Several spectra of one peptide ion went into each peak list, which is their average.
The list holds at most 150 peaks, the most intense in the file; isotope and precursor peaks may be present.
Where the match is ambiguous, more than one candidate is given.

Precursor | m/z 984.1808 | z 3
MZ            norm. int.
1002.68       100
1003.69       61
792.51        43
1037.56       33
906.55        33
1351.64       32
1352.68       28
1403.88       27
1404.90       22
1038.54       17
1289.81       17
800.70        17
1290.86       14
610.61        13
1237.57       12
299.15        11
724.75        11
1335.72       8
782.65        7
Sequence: HC[Carbamidomethyl]PNALVNMISNPVNSTVPIAAEVFKK
Estimated confidence: strong
Other contenders: none
Chemical formula: C130H212N36O38S2
Theoretical neutral mass: 2949.5205 Da
Explained intensity: 95%
Backbone bonds with an ion: 9 of 26
Residues the ladder does not order: H1-N8, I10-S11, S16-V18, P19-I20, A21-K27
Fragment matches: b11-18^2 at 610.61; b13^2 at 724.75; y7 at 792.51; y15^2 at 800.70; b8 at 906.55; y9 at 1002.68; y9 M+1 at 1003.69; b9 at 1037.56; b9 M+1 at 1038.54; b11 at 1237.57; y12 at 1289.81; y12 M+1 at 1290.86; b12 at 1351.64; b12 M+1 at 1352.68; y13 at 1403.88; y13 M+1 at 1404.90

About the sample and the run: The sample was obtained from Zea mays. The peptide ions were fragmented by HCD. Fragment tolerance: 0.5 m/z.